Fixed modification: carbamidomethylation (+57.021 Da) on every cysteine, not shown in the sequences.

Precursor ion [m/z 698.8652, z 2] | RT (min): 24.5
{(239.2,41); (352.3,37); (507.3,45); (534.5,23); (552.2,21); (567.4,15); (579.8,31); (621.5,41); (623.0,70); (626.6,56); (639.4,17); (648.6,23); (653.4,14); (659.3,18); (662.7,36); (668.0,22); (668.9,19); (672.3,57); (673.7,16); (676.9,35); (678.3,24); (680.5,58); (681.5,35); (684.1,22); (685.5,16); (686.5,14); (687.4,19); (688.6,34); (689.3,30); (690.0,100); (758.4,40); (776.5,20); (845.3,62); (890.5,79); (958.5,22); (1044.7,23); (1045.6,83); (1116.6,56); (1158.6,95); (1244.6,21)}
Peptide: THLSLSHNPEQK(+6) (almost certain, 99%)
Elemental formula: C53[13C]6H95N19O20 | Error: -3.1 ppm | Bonds covered: 10 of 11 | Protein match: C-1-tetrahydrofolate synthase, cytoplasmic (Mthfd1, Q922D8) | Neutral mass: 1395.716 Da
Ions assigned: 239.2: b(2); 352.3: b(3); 507.3: y(4); 534.5: b(5)-H2O; 552.2: b(5); 579.8: y(10)++; 621.5: y(5); 623.0: b(11)++; 639.4: b(6); 648.6: y(11)++; 690.0: precursor-H2O++; 758.4: y(6); 776.5: b(7); 845.3: y(7); 890.5: b(8); 958.5: y(8); 1045.6: y(9); 1116.6: b(10); 1158.6: y(10); 1244.6: b(11)

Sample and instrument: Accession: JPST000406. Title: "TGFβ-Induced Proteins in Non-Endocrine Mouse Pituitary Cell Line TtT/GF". The biological source of the sample is Mus musculus. TtT/GF cells SILAC-labelled (light Arg/Lys vs 13C6 Arg/Lys); vehicle (light) mixed with TGFβ or SB431542 (heavy) samples; proteins fractionated into about 24 fractions; LC-MS/MS on LTQ Orbitrap. Recorded for this sample: strain: TtT/GF; material: cultured cells; silac mix: vehicle (light) and TGFβ (heavy); fraction: fraction 14. Cleavage enzyme: trypsin. For these measurements the instrument was LTQ Orbitrap. Fragment tolerance: 0.5 m/z.